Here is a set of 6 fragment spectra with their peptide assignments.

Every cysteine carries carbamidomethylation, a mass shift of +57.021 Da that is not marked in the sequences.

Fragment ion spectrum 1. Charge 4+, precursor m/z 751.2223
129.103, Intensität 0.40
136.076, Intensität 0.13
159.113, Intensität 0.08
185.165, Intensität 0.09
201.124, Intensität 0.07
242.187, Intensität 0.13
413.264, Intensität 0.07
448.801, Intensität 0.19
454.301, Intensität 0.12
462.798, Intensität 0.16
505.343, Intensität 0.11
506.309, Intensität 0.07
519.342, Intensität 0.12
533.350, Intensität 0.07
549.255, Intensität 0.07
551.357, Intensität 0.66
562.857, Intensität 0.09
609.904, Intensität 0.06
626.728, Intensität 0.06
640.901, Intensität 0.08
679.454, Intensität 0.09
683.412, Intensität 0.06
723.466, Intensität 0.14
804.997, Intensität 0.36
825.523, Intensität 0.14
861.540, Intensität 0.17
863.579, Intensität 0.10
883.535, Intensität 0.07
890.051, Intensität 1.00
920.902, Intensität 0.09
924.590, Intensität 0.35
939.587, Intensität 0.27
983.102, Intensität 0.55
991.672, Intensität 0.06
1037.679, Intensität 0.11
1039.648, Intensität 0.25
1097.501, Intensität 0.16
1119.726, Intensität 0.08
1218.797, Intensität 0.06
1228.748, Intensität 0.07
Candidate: LKLNKDIVISVGIYNLVQKALKPPPIK
Estimated probability: 0.99
Order not fixed by the main ion series: L1-K2, L3-I7, N15-L16, A20-L21, P24-K27
Fragment ions: 454.301 [y4+] | 551.357 [y5+] | 679.454 [y6+] | 863.579 [y8+] | 991.672 [y9+] | 1119.726 [y10+] | 1218.797 [y11+] | 609.904 [y11++] | 723.466 [y13++] | 804.997 [y14++] | 861.540 [y15++] | 890.051 [y16++] | 939.587 [y17++] | 626.728 [y17+++] | 983.102 [y18++] | 1039.648 [y19++] | 920.902 [y25+++] | 242.187 [b2+] | 825.523 [b7+] | 413.264 [b7++] | 924.590 [b8+] | 462.798 [b8++] | 1037.679 [b9+] | 519.342 [b9++] | 562.857 [b10++] | 640.901 [b12++] | 129.103 [y1-H2O+] | 883.535 [b16-H2O++] | 201.124 [internal IS] | 136.076 [Imm-Y]

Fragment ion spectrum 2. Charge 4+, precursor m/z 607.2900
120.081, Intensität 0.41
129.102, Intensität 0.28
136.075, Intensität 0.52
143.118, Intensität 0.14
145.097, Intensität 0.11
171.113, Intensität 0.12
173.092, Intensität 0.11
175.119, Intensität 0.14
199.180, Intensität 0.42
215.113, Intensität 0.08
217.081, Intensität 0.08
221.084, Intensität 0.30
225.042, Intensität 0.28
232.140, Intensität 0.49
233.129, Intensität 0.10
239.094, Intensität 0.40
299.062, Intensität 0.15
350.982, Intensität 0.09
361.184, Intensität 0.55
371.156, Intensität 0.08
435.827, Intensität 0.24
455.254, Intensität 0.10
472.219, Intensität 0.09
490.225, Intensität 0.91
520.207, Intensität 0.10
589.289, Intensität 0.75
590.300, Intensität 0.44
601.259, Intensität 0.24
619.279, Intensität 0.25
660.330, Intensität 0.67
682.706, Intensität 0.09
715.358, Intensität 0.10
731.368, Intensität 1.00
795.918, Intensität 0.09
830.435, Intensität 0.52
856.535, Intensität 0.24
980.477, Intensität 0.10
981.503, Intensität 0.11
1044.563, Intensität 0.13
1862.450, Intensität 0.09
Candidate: TASEMVLADDN[Deamidated]FSTIVAAVEEGR
Estimated probability: 0.85
Not ruled out: TASEMVLADDNFSTIVAAVEEGR via the M+1 peak (prob. 0.15)
Order not fixed by the main ion series: T1-A2, S3-M5, L7-S13, T14-I15
Fragment ions for the leading candidate: 175.119 [y1+] | 232.140 [y2+] | 361.184 [y3+] | 490.225 [y4+] | 589.289 [y5+] | 660.330 [y6+] | 731.368 [y7+] | 830.435 [y8+] | 1044.563 [y10+] | 173.092 [b2+] | 520.207 [b5+] | 619.279 [b6+] | 215.113 [y2-NH3+] | 472.219 [y4-H2O+] | 371.156 [b4-H2O+] | 601.259 [b6-H2O+] | 145.097 [a2+] | 143.118 [internal VA-CO] | 171.113 [internal VA] | 217.081 [internal SE] | 120.081 [Imm-F]

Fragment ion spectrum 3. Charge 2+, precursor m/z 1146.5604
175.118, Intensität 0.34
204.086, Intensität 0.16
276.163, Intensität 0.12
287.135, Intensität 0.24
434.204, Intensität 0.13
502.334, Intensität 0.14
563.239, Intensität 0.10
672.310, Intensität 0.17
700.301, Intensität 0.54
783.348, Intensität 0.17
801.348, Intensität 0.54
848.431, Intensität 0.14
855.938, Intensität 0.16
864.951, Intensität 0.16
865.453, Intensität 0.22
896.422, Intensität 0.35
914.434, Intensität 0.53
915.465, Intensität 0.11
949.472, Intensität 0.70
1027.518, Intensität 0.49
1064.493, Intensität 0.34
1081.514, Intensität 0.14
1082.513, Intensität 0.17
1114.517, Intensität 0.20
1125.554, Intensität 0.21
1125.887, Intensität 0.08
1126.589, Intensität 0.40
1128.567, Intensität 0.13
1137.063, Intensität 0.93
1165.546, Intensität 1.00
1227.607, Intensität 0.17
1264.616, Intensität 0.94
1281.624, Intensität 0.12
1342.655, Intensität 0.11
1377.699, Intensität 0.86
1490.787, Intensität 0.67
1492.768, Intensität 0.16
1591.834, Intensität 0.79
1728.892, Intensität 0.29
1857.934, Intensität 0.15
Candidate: SAQFEHTLLVTDTGCEILTR via the M+1 peak
Estimated probability: 0.90
Order not fixed by the main ion series: S1-Q3, G14-E16
Fragment ions: 175.118 [y1+] | 276.163 [y2+] | 502.334 [y4+] | 848.431 [y7+] | 949.472 [y8+] | 1064.493 [y9+] | 1165.546 [y10+] | 1264.616 [y11+] | 1377.699 [y12+] | 1490.787 [y13+] | 1591.834 [y14+] | 1728.892 [y15+] | 864.951 [y15++] | 1857.934 [y16+] | 287.135 [b3+] | 434.204 [b4+] | 563.239 [b5+] | 700.301 [b6+] | 801.348 [b7+] | 914.434 [b8+] | 1027.518 [b9+] | 1126.589 [b10+] | 1342.655 [b12+] | 855.938 [y15-H2O++] | 783.348 [b7-H2O+] | 896.422 [b8-H2O+] | 672.310 [a6+] | 1137.063 [precursor-H2O++] | 865.453 [y15++ 13C]

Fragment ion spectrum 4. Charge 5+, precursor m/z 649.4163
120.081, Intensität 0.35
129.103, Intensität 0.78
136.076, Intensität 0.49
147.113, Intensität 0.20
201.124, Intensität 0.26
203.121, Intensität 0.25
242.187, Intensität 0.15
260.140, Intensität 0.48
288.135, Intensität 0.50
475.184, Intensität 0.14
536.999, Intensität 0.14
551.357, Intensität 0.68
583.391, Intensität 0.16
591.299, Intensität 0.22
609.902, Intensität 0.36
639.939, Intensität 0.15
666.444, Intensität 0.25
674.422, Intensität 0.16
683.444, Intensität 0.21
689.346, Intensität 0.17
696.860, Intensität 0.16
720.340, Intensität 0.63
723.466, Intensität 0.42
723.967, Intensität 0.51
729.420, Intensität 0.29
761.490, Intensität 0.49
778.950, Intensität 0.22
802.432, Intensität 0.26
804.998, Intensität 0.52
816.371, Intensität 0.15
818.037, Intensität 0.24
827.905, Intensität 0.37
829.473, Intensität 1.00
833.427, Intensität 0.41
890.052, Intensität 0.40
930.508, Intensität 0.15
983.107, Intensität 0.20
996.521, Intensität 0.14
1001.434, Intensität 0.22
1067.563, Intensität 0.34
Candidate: LKLKLNKDIVISVGIYNLVQKALKPPPIK
Estimated probability: 0.90
Order not fixed by the main ion series: L1-K2, L3-V10, V19-K24, P25-I28
Fragment ions: 147.113 [y1+] | 551.357 [y5+] | 609.902 [y11++] | 666.444 [y12++] | 723.466 [y13++] | 804.998 [y14++] | 536.999 [y14+++] | 890.052 [y16++] | 983.107 [y18++] | 242.187 [b2+] | 583.391 [b10++] | 683.444 [b12++] | 761.490 [b14++] | 818.037 [b15++] | 129.103 [y1-H2O+] | 201.124 [internal IS] | 136.076 [Imm-Y] | 723.967 [y13++ 13C]

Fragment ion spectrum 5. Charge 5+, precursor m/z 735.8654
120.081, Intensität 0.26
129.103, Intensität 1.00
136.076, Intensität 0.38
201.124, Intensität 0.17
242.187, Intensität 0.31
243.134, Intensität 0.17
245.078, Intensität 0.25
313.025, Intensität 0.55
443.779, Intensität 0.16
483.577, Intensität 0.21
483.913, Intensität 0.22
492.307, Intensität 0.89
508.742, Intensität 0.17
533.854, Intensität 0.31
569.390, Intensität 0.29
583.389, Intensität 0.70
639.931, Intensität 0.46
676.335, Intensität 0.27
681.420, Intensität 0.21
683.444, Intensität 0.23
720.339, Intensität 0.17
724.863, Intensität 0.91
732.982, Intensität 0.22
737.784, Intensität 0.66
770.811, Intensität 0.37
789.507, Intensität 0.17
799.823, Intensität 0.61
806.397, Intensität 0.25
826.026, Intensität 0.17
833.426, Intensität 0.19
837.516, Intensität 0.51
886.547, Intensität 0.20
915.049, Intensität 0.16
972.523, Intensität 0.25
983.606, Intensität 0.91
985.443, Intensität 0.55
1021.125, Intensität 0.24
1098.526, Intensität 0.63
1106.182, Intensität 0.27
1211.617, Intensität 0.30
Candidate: LKLKLNKDIVISVGIYNLVQKALKPPPIKLYR
Estimated probability: 0.90
Order not fixed by the main ion series: L1-K2, L3-I9, G14-I15, Y16-L18, V19-K24, P27-R32
Fragment ions: 789.507 [y6+] | 886.547 [y7+] | 443.779 [y7++] | 983.606 [y8+] | 492.307 [y8++] | 826.026 [y14++] | 1021.125 [y17++] | 1106.182 [y19++] | 737.784 [y19+++] | 770.811 [y20+++] | 799.823 [y21+++] | 837.516 [y22+++] | 242.187 [b2+] | 533.854 [b9++] | 583.389 [b10++] | 639.931 [b11++] | 683.444 [b12++] | 732.982 [b13++] | 201.124 [internal IS] | 136.076 [Imm-Y]

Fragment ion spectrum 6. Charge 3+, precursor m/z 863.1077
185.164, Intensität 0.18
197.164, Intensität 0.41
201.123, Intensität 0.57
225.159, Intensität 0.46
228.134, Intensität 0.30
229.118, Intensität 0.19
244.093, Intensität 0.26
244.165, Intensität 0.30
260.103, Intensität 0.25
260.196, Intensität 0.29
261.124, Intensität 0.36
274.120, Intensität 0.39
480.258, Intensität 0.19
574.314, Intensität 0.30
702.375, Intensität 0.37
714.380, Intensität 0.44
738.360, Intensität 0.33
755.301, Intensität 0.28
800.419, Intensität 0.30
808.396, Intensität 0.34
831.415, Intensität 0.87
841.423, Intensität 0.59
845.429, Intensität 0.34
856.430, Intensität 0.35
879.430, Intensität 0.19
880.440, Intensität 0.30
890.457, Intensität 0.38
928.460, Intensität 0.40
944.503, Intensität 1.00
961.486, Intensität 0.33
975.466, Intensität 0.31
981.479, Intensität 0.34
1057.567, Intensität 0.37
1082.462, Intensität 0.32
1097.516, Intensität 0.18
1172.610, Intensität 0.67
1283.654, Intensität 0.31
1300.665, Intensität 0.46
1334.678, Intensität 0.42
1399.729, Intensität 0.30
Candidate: VNKEESLQMQVQDILEQNEALK via the M+1 peak
Estimated probability: 0.90
Order not fixed by the main ion series: V1-L7, M9-Q10, N18-A20, L21-K22
Fragment ions: 260.196 [y2+] | 574.314 [y5+] | 702.375 [y6+] | 831.415 [y7+] | 944.503 [y8+] | 1057.567 [y9+] | 1172.610 [y10+] | 1300.665 [y11+] | 1399.729 [y12+] | 800.419 [b7+] | 928.460 [b8+] | 1283.654 [y11-NH3+]

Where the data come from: The sample derives from Homo sapiens. Proteins were cut into peptides with trypsin. These are HCD spectra.